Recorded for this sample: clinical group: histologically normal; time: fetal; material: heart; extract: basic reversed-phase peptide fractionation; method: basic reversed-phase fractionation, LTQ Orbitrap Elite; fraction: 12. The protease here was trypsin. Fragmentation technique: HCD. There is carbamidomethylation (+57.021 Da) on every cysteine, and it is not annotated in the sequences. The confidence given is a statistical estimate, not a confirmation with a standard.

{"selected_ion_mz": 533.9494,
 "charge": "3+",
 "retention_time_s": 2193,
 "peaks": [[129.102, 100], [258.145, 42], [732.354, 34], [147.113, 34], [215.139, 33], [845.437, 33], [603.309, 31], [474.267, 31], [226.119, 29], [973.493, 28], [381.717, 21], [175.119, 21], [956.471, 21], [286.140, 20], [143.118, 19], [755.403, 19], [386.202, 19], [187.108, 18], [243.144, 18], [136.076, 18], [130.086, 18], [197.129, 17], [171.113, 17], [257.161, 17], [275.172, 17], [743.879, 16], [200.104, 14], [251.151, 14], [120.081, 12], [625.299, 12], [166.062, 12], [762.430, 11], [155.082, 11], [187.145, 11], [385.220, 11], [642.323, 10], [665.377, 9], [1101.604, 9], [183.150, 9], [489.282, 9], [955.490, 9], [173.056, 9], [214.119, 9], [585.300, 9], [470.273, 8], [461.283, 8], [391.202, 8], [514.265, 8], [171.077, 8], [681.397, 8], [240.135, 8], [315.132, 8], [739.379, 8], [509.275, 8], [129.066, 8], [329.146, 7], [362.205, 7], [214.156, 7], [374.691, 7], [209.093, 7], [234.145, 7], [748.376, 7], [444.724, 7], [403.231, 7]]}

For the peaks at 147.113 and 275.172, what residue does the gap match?
It works out to 128.059, which fits glutamine (Q) (residue mass 128.059).

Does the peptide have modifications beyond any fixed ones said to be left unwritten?
No, nothing to report.

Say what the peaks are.
147.113 is y1, 275.172 is y2, 403.231 is y3, 474.267 is y4, 603.309 is y5, 732.354 is y6, 845.437 is y7, 973.493 is y8, 743.879 is y13^2, 171.113 is b2, 286.140 is b3, 755.403 is b7, 129.102 is y1-H2O, 130.086 is y1-NH3, 257.161 is y2-H2O, 385.220 is y3-H2O, 386.202 is y3-NH3, 585.300 is y5-H2O, 955.490 is y8-H2O, 956.471 is y8-NH3, 143.118 is a2, 258.145 is a3, 173.056 is internal-GD, 200.104 is internal-AQ, 214.119 is internal-VN, 243.144 is internal-NK, 329.146 is internal-DVN, 470.273 is internal-VNKQ

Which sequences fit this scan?
LGDVNKQLEEAQQK (confidence 99%)

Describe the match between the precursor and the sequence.
The calculated m/z comes out at 533.9494, for an error of 0.0 ppm.